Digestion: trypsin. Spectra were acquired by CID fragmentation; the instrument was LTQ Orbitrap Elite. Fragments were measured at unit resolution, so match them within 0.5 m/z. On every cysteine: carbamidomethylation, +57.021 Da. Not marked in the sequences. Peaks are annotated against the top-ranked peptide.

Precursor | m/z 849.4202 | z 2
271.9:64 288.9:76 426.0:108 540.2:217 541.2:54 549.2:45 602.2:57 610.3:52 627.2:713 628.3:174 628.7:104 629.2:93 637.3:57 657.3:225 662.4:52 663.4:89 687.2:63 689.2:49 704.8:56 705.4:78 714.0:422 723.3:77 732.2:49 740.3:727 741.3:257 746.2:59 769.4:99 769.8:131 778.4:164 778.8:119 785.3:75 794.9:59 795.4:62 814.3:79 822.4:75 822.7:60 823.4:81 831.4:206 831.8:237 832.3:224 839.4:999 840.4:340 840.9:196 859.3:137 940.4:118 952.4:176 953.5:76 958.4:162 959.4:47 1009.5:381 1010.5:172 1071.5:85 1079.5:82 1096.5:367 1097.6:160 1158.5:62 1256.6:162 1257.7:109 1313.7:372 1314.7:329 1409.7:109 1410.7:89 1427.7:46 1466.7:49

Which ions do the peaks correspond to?
y4 (426.0), y5 (540.2), y5 isotope (541.2), b6 (602.2), y6-NH3 (610.3), y6 (627.2), y6 isotope (628.3), y12²⁺ (628.7), y13²⁺ (657.3), b7 (689.2), y14-H2O²⁺ (704.8), y14²⁺ (714.0), y7-NH3 (723.3), y7 (740.3), y7 isotope (741.3), b8 (746.2), y15-H2O²⁺ (769.4), y15²⁺ (778.4), y8-NH3 (822.4), a9 (831.4), y8 (839.4), b9 (859.3), b10-H2O (940.4), y9 (952.4), y9 isotope (953.5), b10 (958.4), b10 isotope (959.4), y10 (1009.5), y10 isotope (1010.5), b11 (1071.5), y11-NH3 (1079.5), y11 (1096.5), y11 isotope (1097.6), b12 (1158.5), y12 (1256.6), y12 isotope (1257.7), y13 (1313.7), y13 isotope (1314.7), b14 (1409.7), b14 isotope (1410.7), b15 (1466.7)

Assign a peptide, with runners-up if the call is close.
- AAEIGCSGIVLSNHGGR 99%

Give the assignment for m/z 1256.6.
The annotation at m/z 1256.6 is y12, which stands for the last 12 residues (CSGIVLSNHGGR), charge 1+.

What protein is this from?
Alpha-hydroxy-acid oxidizing protein (GUK36_13965, A0A444IIS9, Rhizobium leguminosarum), residues 265 to 281 (shared; other genes: 12).

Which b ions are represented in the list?
b6, b7, b8, b9, b10, b11, b12, b14 and b15.

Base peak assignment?
The signal at m/z 839.4 is annotated y8: the last 8 residues (VLSNHGGR), charge 1+.